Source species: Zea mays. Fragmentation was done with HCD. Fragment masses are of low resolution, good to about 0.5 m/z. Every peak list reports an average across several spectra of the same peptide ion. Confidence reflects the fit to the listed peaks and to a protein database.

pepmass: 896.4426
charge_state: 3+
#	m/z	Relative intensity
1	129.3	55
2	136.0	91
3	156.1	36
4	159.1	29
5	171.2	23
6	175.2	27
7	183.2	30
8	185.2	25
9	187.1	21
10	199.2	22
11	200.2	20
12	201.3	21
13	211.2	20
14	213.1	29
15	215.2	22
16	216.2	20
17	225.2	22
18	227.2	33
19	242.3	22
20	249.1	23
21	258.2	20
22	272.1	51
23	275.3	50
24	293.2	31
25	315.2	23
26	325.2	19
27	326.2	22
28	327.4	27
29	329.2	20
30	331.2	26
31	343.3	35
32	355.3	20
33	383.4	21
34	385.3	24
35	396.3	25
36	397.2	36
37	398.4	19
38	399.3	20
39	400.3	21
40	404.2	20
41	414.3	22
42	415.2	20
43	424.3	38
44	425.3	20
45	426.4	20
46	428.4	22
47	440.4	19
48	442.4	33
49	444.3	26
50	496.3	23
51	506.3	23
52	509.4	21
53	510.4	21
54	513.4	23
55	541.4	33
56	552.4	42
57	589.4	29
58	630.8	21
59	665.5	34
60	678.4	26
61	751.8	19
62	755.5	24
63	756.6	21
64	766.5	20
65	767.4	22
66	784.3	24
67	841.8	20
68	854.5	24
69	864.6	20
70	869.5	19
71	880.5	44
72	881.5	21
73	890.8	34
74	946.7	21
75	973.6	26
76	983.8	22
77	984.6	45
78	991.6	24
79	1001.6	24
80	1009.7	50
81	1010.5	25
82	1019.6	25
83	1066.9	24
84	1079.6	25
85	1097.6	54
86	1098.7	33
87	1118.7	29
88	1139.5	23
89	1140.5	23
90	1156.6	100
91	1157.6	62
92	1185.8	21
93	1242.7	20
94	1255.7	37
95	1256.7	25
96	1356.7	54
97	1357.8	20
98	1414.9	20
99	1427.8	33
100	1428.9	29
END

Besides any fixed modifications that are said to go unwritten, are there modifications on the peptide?
Nope.

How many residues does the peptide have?
Peptide length = 25 residues.

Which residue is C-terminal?
H (histidine).

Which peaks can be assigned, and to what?
mz,ion
156.1,y(1)+
293.2,y(2)+
211.2,y(3)++
552.4,y(4)+
665.5,y(5)+
766.5,y(6)+
880.5,y(7)+
1009.7,y(8)+
1156.6,y(9)+
1255.7,y(10)+
1356.7,y(11)+
1427.8,y(12)+
171.2,b(2)+
327.4,b(4)+
442.4,b(5)+
541.4,b(6)+
755.5,b(8)+
869.5,b(10)+
984.6,b(11)+
1097.6,b(12)+
275.3,y(2)-H2O+
1242.7,b(13)-H2O+
242.3,a(3)+
414.3,a(5)+
513.4,a(6)+
890.8,precursor-H2O+++
881.5,y(7)+ isotope
1010.5,y(8)+ isotope
1098.7,b(12)+ isotope
1157.6,y(9)+ isotope
1256.7,y(10)+ isotope
1357.8,y(11)+ isotope
1428.9,y(12)+ isotope

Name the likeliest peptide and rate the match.
1. LGVGDVITGGDLYATVFENTLMQHH [secure]

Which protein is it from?
V-type proton ATPase catalytic subunit A (P49087), residues 81 to 105.

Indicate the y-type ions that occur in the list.
y1, y2, y3, y4, y5, y6, y7, y8, y9, y10, y11 and y12.